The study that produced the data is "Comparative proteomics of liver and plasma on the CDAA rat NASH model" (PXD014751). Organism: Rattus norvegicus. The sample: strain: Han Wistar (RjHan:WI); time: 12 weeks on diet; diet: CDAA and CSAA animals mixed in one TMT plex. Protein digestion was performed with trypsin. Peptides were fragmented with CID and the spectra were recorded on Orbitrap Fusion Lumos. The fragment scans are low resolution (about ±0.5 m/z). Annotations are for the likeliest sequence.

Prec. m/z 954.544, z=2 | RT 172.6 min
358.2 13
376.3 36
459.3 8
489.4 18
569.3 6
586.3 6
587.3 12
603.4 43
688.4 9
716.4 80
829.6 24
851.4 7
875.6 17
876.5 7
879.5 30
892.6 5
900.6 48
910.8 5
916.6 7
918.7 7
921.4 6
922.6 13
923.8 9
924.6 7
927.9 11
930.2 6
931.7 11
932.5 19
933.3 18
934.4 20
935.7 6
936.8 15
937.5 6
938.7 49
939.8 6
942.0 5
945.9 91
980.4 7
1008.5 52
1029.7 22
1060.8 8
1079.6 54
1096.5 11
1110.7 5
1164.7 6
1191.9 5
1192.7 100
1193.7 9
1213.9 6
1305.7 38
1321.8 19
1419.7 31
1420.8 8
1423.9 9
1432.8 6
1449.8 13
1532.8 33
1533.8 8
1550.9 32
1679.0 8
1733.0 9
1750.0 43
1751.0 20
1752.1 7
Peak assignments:
m/z 358.2: b1+
m/z 376.3: y1+
m/z 459.3: b2+
m/z 489.4: y2+
m/z 569.3: b3-H2O+
m/z 586.3: y3-NH3+
m/z 587.3: b3+
m/z 603.4: y3+
m/z 688.4: a4+
m/z 716.4: b4+ or y4+
m/z 829.6: y5+
m/z 851.4: a5+
m/z 879.5: b5+
m/z 900.6: y6+
m/z 945.9: precursor-H2O++
m/z 980.4: a6+
m/z 1008.5: b6+
m/z 1029.7: y7+
m/z 1079.6: b7+
m/z 1164.7: a8+
m/z 1192.7: y8+
m/z 1193.7: y8+ isotope
m/z 1305.7: b9+
m/z 1321.8: y9+
m/z 1419.7: b10+
m/z 1420.8: b10+ isotope
m/z 1432.8: y10-NH3+
m/z 1449.8: y10+
m/z 1532.8: b11+
m/z 1550.9: y11+
First choice: (tmt)-QTQEYEALLNIK(tmt) (99%)
Modified residues: a TMT 6/10/11-plex tag on the N-terminus and a TMT 6/10/11-plex tag on K12
Calculated mass: 1907.0770 Da
Protein match: Keratin, type I cytoskeletal 18 (Krt18, Q5BJY9)
Protein's organism: Rattus norvegicus
Observed mass: 1907.073 Da